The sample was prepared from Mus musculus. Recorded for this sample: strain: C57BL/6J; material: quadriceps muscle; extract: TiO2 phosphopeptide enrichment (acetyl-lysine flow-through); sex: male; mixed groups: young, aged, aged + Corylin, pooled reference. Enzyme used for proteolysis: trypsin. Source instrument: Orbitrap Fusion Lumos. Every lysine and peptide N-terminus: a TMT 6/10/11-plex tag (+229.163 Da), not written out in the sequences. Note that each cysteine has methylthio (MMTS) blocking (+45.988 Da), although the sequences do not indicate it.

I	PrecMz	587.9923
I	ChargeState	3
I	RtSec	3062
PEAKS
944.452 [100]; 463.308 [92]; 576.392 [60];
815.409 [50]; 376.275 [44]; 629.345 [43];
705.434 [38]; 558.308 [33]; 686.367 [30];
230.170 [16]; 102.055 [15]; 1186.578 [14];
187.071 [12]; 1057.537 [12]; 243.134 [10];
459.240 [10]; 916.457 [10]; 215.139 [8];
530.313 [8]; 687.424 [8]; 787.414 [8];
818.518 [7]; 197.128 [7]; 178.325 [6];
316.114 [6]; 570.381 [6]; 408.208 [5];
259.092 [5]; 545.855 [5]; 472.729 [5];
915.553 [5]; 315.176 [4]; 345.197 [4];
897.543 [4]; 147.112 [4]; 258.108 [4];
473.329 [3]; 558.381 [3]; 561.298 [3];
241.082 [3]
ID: DNVAGEELELSK (prob. 99%)
PTMs: only the fixed ones
Molecular formula: C70[13C]8H130N16[15N]2O27
Calculated monoisotopic mass: 1760.9562 Da
Mass error: -0.6 ppm
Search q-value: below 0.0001
Taxon: Mus musculus
Order not shown by the fragments: none
Annotation: [(102.06, "immonium E"), (187.07, "int(GE)"), (215.14, "int(EL-CO)"), (230.17, "cleaved tag"), (241.08, "int(EE-H2O)"), (243.13, "int(EL)"), (258.11, "int(AGE)"), (259.09, "int(EE)"), (316.11, "int(GEE)"), (345.20, "b1"), (376.28, "y1"), (459.24, "b2"), (463.31, "y2"), (530.31, "a3"), (558.31, "b3"), (558.38, "y3-H2O"), (576.39, "y3"), (629.35, "b4"), (686.37, "b5"), (687.42, "y4-H2O"), (705.43, "y4"), (787.41, "a6"), (815.41, "b6"), (818.52, "y5"), (916.46, "a7"), (944.45, "b7"), (1057.54, "b8"), (1186.58, "b9")]